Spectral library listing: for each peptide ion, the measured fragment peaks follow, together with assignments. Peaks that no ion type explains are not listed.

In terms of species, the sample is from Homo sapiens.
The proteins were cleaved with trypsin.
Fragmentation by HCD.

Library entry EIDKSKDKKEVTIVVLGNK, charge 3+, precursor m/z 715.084
(129.103 100) y_1-H2O, (130.086 12) y_1-NH3
(147.113 20) y_1, (215.140 74) a_2
(243.135 25) b_2, (244.131 30) y_2-NH3
(318.178 32) y_3, (358.163 43) b_3
(431.259 19) y_4, (629.402 92) y_6
(742.486 32) y_7, (798.403 38) b_7-H2O
(816.418 45) b_7, (843.536 38) y_8
(942.593 43) y_9, (1071.629 51) y_10
Est. probability: 0.99

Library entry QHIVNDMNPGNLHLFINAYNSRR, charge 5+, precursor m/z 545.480
(101.072 17) a_1, (104.054 31) imm(M)
(110.072 58) imm(H), (120.082 100) imm(F)
(136.076 62) imm(Y), (155.082 18) PG internal
(175.120 43) y_1, (186.088 6) NA internal
(249.099 8) b_2-NH3, (251.151 20) HI internal
(269.125 17) NPG internal, (362.183 15) b_3-NH3
(379.210 9) b_3, (478.280 6) b_4
(488.285 7) LFIN internal, (539.962 7) y_13^3
(558.967 7) y_14^3, (570.801 28) y_9^2
(591.319 66) y_15^3, (627.344 32) y_10^2
(689.338 19) b_6-H2O, (690.321 8) b_6-NH3
(695.873 34) y_11^2, (707.349 31) b_6
(752.416 18) y_12^2, (809.437 9) y_13^2
(837.946 19) y_14^2, (886.474 7) y_15^2
Est. probability: 0.99